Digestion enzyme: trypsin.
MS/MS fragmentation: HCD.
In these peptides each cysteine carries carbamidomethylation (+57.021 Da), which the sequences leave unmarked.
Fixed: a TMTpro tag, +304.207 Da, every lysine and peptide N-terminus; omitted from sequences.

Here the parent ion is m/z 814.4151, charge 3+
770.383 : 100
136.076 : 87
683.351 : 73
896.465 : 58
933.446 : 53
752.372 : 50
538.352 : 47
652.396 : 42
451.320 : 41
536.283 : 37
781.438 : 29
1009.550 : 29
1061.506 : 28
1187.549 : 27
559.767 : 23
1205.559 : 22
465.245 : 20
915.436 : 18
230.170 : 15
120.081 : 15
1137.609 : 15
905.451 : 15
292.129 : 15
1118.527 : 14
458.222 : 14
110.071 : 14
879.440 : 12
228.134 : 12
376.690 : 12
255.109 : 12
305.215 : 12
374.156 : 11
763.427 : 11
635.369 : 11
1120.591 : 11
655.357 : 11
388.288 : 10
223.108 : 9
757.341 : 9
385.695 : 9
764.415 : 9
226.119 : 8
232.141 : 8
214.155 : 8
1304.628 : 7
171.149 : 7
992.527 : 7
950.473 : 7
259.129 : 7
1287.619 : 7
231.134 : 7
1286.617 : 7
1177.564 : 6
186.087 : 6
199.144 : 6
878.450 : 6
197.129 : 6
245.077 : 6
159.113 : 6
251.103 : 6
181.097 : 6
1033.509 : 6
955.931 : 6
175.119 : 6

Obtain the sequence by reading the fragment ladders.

The precursor m/z of 814.4151 at charge 3+ translates to a neutral mass of 2440.223 Da.

y fragments, read from the C-terminus, starting with one water and one proton (19.018):
y1 451.320: +432.302 = K(+304.21)
y2 538.352: +87.032 = S
y3 652.396: +114.044 = N
y4 781.438: +129.042 = E
y5 896.465: +115.027 = D
y6 1009.550: +113.085 = L/I
y7 1137.609: +128.059 = Q
From the last y ion to the intact peptide (MH+): 1303.62 = an unassigned stretch

b ions read from the N-terminal end; the starting point is a proton (1.007):
b1 465.245: +464.238 = C(+57.02) with the terminal +304.21
b2 536.283: +71.038 = A
b3 683.351: +147.068 = F
b4 770.383: +87.032 = S
b5 933.446: +163.063 = Y
b6 1061.506: +128.060 = Q
b7 1118.527: +57.021 = G
b8 1205.559: +87.032 = S
b9 1304.628: +99.069 = V

Match: CAFSYQGSVQLDENSK, calculated mass 2440.219 Da. Caveat: nothing in these steps tells L from I.

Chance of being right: 99%
Assignments: 120.081: imm(F) | 136.076: imm(Y) | 186.087: internal-QG | 223.108: internal-SY-CO | 228.134: internal-VQ | 245.077: internal-DE | 251.103: internal-SY | 292.129: internal-YQ | 305.215: tag ion | 451.320: y1 | 465.245: b1 | 536.283: b2 | 538.352: y2 | 635.369: y3-NH3 | 652.396: y3 | 655.357: a3 | 683.351: b3 | 752.372: b4-H2O | 763.427: y4-H2O | 764.415: y4-NH3 | 770.383: b4 | 781.438: y4 | 878.450: y5-H2O | 879.440: y5-NH3 | 896.465: y5 | 905.451: a5 | 915.436: b5-H2O | 933.446: b5 | 992.527: y6-NH3 | 1009.550: y6 | 1033.509: a6 | 1061.506: b6 | 1118.527: b7 | 1120.591: y7-NH3 | 1137.609: y7 | 1177.564: a8 | 1187.549: b8-H2O | 1205.559: b8 | 1286.617: b9-H2O | 1287.619: b9-H2O 13C | 1304.628: b9